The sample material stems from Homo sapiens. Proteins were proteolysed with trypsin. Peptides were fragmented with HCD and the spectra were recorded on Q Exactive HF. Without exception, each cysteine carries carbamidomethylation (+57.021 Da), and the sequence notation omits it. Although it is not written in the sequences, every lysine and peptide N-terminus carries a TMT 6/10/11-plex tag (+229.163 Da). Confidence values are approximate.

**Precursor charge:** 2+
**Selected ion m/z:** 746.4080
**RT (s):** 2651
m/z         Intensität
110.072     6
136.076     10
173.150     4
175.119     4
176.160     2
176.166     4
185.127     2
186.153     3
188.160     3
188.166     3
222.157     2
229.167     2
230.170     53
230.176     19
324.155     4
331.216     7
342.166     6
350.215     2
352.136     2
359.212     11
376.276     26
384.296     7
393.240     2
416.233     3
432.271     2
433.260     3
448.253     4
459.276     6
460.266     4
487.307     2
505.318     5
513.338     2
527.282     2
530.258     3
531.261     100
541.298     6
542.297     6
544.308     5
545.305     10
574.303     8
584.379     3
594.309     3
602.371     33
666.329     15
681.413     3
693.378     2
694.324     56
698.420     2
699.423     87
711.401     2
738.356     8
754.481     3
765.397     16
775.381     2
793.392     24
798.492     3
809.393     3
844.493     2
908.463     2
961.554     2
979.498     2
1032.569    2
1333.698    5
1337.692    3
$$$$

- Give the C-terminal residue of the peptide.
  Lysine (K)

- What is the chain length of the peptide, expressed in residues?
  Its length is 9 residues.

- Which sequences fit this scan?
  1. EGDYVPPEK	confident, 99%

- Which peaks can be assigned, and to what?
  y1 376.276, y2 505.318, y3 602.371, y4 699.423, y4^2 350.215, y5 798.492, y6 961.554, b1 359.212, b2 416.233, b3 531.261, b4 694.324, b5 793.392, y2-H2O 487.307, y4-H2O 681.413, b5-H2O 775.381, a1 331.216, a4 666.329, a5 765.397, internal-PPE 324.155, imm. Y 136.076, whole tag 230.170

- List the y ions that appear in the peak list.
  y1, y2, y3, y4, y5 and y6.

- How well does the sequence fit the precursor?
  By calculation the m/z is 746.4084, which means an error of -0.5 ppm.

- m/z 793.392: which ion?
  It is b5 at m/z 793.392: the first 5 residues (EGDYV), charge 1+.